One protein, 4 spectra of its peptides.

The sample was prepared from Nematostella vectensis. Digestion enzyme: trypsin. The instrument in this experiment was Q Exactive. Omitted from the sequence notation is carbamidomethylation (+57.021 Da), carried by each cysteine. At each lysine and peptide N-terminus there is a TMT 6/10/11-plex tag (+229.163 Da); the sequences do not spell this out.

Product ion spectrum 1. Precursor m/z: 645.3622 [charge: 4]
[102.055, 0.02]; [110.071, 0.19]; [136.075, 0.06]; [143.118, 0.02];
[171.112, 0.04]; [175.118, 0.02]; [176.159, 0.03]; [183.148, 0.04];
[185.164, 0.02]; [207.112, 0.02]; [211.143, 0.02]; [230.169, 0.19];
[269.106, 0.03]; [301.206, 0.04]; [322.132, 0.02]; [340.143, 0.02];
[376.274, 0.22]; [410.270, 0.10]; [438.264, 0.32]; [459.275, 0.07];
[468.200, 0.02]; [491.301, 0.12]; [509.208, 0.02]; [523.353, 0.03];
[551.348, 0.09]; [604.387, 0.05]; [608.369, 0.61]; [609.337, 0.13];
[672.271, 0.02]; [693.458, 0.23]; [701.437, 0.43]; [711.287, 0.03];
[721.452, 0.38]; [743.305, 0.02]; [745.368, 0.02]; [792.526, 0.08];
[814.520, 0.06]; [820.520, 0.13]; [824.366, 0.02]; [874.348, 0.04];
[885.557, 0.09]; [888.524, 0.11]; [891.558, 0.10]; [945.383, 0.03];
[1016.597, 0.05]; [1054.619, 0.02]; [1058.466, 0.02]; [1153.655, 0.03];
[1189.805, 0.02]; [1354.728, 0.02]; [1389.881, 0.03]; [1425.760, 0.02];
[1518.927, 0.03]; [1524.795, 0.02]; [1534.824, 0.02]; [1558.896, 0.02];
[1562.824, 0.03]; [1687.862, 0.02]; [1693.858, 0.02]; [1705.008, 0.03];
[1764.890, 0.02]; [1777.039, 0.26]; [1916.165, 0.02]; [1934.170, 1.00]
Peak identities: 376.27 (y1) | 491.30 (y2) | 604.39 (y3) | 701.44 (y4) | 814.52 (y5) | 885.56 (y6) | 1016.60 (y7) | 1153.66 (y8) | 1524.80 (y12) | 1687.86 (y13) | 301.21 (b1) | 438.26 (b2) | 551.35 (b3) | 608.37 (b4) | 721.45 (b5) | 820.52 (b6) | 891.56 (b7) | 1054.62 (b8) | 1354.73 (b11) | 1425.76 (b12) | 1562.82 (b13) | 1693.86 (b14) | 1764.89 (b15) | 410.27 (a2) | 523.35 (a3) | 693.46 (a5) | 792.53 (a6) | 1534.82 (a13) | 143.12 (int. IG-CO) | 171.11 (int. IG) | 183.15 (int. LP-CO) | 211.14 (int. LP) | 269.11 (int. HM) | 340.14 (int. AHM) | 110.07 (imm(H)) | 136.08 (imm(Y)) | 230.17 (tag ion)
Assignment: AHIGLVAYDQGAHMALPLDK
Certainty: 99%
Other possibilities: none

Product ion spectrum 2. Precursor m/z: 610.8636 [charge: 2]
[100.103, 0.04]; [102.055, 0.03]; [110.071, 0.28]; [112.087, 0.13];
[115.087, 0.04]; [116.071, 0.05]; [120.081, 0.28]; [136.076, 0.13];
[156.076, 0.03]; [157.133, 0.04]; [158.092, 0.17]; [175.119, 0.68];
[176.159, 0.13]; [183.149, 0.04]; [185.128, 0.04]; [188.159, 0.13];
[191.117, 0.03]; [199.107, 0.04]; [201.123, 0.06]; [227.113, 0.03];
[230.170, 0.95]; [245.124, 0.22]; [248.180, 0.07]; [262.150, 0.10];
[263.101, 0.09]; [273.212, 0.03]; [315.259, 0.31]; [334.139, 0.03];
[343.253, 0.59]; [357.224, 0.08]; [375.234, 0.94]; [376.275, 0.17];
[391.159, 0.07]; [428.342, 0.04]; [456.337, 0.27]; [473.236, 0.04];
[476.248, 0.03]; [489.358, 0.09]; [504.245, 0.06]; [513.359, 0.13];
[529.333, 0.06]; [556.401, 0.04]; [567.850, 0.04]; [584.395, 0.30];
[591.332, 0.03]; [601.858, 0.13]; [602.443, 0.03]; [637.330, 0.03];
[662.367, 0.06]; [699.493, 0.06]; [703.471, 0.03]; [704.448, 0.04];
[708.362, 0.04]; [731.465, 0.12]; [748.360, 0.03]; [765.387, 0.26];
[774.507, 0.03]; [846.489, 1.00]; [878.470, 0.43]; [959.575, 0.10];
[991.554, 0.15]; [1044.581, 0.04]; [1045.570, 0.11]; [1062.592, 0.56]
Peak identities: 175.12 (y1) | 262.15 (y2) | 375.23 (y3) | 637.33 (y5) | 708.36 (y6) | 765.39 (y7) | 878.47 (y8) | 343.25 (b1) | 456.34 (b2) | 513.36 (b3) | 584.40 (b4) | 731.47 (b5) | 846.49 (b6) | 959.58 (b7) | 158.09 (y1-NH3) | 245.12 (y2-NH3) | 357.22 (y3-H2O) | 473.24 (y4-NH3) | 748.36 (y7-NH3) | 315.26 (a1) | 428.34 (a2) | 556.40 (a4) | 703.47 (a5) | 601.86 (precursor-H2O²⁺) | 201.12 (int. IS) | 263.10 (int. FD) | 334.14 (int. AFD) | 391.16 (int. GAFD) | 112.09 (imm(R-NH3)) | 120.08 (imm(F)) | 230.17 (tag ion)
Assignment: LIGAFDISR
Certainty: 99%
Other possibilities: none

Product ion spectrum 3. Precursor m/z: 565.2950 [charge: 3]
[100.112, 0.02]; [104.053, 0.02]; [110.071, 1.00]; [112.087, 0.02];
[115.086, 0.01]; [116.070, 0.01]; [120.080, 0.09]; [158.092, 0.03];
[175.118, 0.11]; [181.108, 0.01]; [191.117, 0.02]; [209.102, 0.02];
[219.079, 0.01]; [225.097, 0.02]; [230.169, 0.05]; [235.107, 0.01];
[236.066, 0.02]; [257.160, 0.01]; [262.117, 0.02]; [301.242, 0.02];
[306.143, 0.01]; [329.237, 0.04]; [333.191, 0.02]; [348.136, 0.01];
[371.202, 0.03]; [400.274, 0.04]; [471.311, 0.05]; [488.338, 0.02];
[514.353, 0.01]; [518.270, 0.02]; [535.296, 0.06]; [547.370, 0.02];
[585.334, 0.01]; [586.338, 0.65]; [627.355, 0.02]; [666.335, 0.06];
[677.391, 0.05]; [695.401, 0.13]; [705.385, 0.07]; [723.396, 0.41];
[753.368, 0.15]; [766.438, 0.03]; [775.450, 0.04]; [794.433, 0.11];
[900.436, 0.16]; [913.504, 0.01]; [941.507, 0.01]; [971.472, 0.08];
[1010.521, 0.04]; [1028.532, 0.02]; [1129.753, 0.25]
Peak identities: 175.12 (y1) | 535.30 (y5) | 666.34 (y6) | 753.37 (y7) | 900.44 (y8) | 971.47 (y9) | 329.24 (b1) | 400.27 (b2) | 471.31 (b3) | 586.34 (b4) | 723.40 (b5) | 794.43 (b6) | 941.51 (b7) | 1028.53 (b8) | 158.09 (y1-NH3) | 257.16 (y2-NH3) | 371.20 (y4-NH3) | 518.27 (y5-NH3) | 705.39 (b5-H2O) | 1010.52 (b8-H2O) | 301.24 (a1) | 695.40 (a5) | 766.44 (a6) | 913.50 (a7) | 181.11 (int. HA-CO) | 209.10 (int. HA) | 219.08 (int. SM) | 235.11 (int. FS) | 262.12 (int. FGG) | 306.14 (int. AFS) | 104.05 (imm(M)) | 110.07 (imm(H)) | 112.09 (imm(R-NH3)) | 120.08 (imm(F)) | 230.17 (tag ion)
Assignment: VAADHAFSMFGGVR
Certainty: 99%
Other possibilities: none

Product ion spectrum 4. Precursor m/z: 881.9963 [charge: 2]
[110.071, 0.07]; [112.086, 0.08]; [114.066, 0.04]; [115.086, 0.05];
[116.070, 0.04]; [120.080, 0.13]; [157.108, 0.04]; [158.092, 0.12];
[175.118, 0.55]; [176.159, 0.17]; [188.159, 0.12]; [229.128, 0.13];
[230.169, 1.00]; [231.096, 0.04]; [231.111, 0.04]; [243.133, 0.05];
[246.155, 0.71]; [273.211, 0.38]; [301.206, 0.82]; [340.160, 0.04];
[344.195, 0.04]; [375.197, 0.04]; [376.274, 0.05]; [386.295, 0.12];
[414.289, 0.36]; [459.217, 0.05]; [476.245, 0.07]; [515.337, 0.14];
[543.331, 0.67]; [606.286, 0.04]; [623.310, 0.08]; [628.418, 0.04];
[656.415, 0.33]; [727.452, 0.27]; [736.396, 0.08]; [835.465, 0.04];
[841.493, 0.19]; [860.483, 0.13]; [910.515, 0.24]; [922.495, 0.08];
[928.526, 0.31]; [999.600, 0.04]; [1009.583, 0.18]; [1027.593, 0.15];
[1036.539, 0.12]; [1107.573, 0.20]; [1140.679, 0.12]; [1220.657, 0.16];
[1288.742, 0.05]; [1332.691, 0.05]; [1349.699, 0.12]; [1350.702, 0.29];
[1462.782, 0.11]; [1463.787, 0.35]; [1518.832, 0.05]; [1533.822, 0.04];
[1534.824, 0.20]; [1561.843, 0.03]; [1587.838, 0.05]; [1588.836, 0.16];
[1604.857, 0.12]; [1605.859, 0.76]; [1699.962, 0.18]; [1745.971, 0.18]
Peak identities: 175.12 (y1) | 246.16 (y2) | 375.20 (y3) | 476.25 (y4) | 623.31 (y5) | 736.40 (y6) | 835.47 (y7) | 922.50 (y8) | 1036.54 (y9) | 1107.57 (y10) | 1220.66 (y11) | 1349.70 (y12) | 1462.78 (y13) | 301.21 (b1) | 414.29 (b2) | 543.33 (b3) | 656.42 (b4) | 727.45 (b5) | 841.49 (b6) | 928.53 (b7) | 1027.59 (b8) | 1140.68 (b9) | 157.11 (y1-H2O) | 158.09 (y1-NH3) | 229.13 (y2-NH3) | 459.22 (y4-NH3) | 606.29 (y5-NH3) | 910.52 (b7-H2O) | 1009.58 (b8-H2O) | 273.21 (a1) | 386.30 (a2) | 515.34 (a3) | 628.42 (a4) | 999.60 (a8) | 231.10 (int. TE) | 243.13 (int. LE) | 112.09 (imm(R-NH3)) | 120.08 (imm(F)) | 230.17 (tag ion)
Assignment: ALELANSVLFTEAR
Certainty: 99%
Other possibilities: none

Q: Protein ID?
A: Uncharacterized protein (NEMVEDRAFT_v1g207295, A7S5X4).

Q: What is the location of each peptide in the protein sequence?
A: ALELANSVLFTEAR (169-182), AHIGLVAYDQGAHMALPLDK (313-332), VAADHAFSMFGGVR (362-375), LIGAFDISR (815-823).

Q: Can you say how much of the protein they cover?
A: Coverage: 57 of 982 residues, 6%.